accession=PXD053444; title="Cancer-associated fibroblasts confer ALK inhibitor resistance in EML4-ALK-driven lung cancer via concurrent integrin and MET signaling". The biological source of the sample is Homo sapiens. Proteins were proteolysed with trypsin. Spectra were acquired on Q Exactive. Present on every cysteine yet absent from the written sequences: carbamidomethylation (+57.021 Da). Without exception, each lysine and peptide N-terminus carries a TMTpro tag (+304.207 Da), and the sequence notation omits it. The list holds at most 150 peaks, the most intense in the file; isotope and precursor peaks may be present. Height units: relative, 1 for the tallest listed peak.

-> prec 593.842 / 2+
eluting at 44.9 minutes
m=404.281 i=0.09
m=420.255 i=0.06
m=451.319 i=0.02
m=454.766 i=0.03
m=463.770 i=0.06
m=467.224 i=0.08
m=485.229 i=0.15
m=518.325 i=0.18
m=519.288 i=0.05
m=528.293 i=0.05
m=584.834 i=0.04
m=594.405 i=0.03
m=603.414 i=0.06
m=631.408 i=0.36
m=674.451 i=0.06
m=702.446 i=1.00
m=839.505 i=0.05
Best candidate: VNLAHSEI
Est. probability: 0.99
Also possible: none found
PTMs: only the fixed ones
Elemental formula: C46[13C]7H88N12[15N]2O16
Calculated mass: 1185.6678 Da
Matched intensity: 98%
Organism: Homo sapiens
Measured neutral mass: 1185.669 Da
Fragment ions: 404.281 -> b_1; 420.255 -> b_5++; 454.766 -> b_6-H2O++; 463.770 -> b_6++; 467.224 -> y_4-H2O; 485.229 -> y_4; 518.325 -> b_2; 519.288 -> b_7-H2O++; 528.293 -> b_7++; 584.834 -> prec-H2O++; 603.414 -> a_3; 631.408 -> b_3; 674.451 -> a_4; 702.446 -> b_4; 839.505 -> b_5